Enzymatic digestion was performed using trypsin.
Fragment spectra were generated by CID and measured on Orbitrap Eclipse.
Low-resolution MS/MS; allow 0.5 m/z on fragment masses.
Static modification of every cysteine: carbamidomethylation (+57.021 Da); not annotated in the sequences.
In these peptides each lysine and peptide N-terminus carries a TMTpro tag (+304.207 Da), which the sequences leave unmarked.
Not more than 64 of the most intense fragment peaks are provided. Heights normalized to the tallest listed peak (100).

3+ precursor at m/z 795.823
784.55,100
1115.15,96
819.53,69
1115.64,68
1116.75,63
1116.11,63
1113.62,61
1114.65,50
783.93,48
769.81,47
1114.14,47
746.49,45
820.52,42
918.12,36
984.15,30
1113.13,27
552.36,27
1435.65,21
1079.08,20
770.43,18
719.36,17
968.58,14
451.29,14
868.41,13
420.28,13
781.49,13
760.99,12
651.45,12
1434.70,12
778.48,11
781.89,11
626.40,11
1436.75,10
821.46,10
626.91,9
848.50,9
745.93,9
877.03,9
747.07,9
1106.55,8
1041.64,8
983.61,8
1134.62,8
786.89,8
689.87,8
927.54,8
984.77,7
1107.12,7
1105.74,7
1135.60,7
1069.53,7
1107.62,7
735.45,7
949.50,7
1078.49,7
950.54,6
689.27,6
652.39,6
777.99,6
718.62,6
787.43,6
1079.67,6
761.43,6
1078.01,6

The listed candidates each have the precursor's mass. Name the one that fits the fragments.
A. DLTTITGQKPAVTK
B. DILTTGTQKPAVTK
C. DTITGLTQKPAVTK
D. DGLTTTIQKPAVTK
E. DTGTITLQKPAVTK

A fits best. How many b and y ions match? 18 for A, 14 for B, 12 for C, 12 for D and 11 for E.

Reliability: 0.99
What each peak is: b1 420.28, y1 451.29, y2 552.36, y6 2+ 626.40, y3 651.45, y3 isotope 652.39, y8 2+ 719.36, b4 735.45, y9 2+ 769.81, b9 2+ 783.93, y5 819.53, y5 isotope 820.52, b5 848.50, b11 2+ 868.41, y11 2+ 877.03, y12 2+ 927.54, b6 949.50, y13 2+ 983.61, b8 1134.62, b8 isotope 1135.60